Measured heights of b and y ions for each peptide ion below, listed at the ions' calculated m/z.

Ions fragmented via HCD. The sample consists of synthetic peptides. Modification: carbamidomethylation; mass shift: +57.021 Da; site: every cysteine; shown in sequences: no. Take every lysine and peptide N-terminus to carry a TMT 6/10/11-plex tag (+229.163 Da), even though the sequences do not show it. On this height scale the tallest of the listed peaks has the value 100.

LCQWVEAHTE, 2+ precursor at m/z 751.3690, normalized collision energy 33
148.0604 4 y1
249.1081 23 y2
343.2543 20 b1
386.1670 69 y3
457.2041 24 y4
503.2849 14 b2
586.2467 11 y5
627.3185 48 b8^2
631.3435 48 b3
677.8424 47 b9^2
685.3151 4 y6
817.4228 58 b4
871.3945 2 y7
916.4912 41 b5
1045.5338 83 b6
1116.5709 100 b7
1159.4836 2 y9
1253.6299 2 b8

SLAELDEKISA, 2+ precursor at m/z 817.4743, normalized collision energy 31
317.2022 22 b1
430.2863 23 b2
501.3234 24 b3
630.3660 37 b4
647.4290 23 y4
672.8924 77 b8^2
729.4344 100 b9^2
743.4501 17 b5
772.9504 54 b10^2
776.4716 72 y5
858.4770 88 b6
891.4985 25 y6
987.5196 20 b7
1004.5825 35 y7
1133.6251 29 y8
1204.6622 34 y9
1317.7463 19 y10

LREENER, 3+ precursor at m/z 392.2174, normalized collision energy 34
175.1190 100 y1
250.1813 10 b2^2
304.1616 12 y2
314.7026 8 b3^2
343.2543 19 b1
379.2239 13 b4^2
416.6990 4 y6^2
418.2045 23 y3
436.2454 18 b5^2
500.7667 16 b6^2
547.2471 15 y4
676.2897 17 y5

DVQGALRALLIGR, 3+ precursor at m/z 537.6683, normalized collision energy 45
175.1190 91 y1
232.1404 30 y2
345.1971 55 b1
399.7690 4 y7^2
444.2656 50 b2
456.3111 2 y8^2
458.3085 42 y4
485.2876 35 b7^2
491.8297 2 y9^2
520.3404 14 y10^2
520.8062 26 b8^2
571.3926 36 y5
572.3242 37 b3
577.3481 57 b9^2
584.3697 7 y11^2
629.3456 100 b4
633.9039 78 y12^2
642.4297 71 y6
690.4323 2 b11^2
700.3827 69 b5
718.9430 5 b12^2
813.4668 19 b6
969.5679 4 b7
1153.6891 2 b9

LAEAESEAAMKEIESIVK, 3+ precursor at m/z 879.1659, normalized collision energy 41
343.2543 98 b1
376.2757 100 y1
414.2914 36 b2
475.3441 24 y2
543.3340 43 b3
588.4282 11 y3
614.3711 18 b4
675.4603 38 y4
743.4137 30 b5
767.9676 10 y9^2
795.4341 19 b11^2
803.4861 8 y10^2
804.5028 25 y5
830.4457 14 b6
859.9554 24 b12^2
959.4883 27 b7
981.0187 13 b14^2
1024.5348 18 b15^2
1030.5254 26 b8
1046.6295 15 y7
1101.5625 25 b9
1147.1217 11 y17^2

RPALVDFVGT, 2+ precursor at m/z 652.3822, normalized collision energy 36
120.0655 2 y1
177.0870 3 y2
383.7605 3 b5^2
386.2713 3 b1
441.2740 100 b6^2
514.8082 27 b7^2
564.3423 8 b8^2
592.8531 5 b9^2
667.4453 2 b4
766.5137 2 b5
881.5406 24 b6
1028.6090 10 b7
1127.6775 1 b8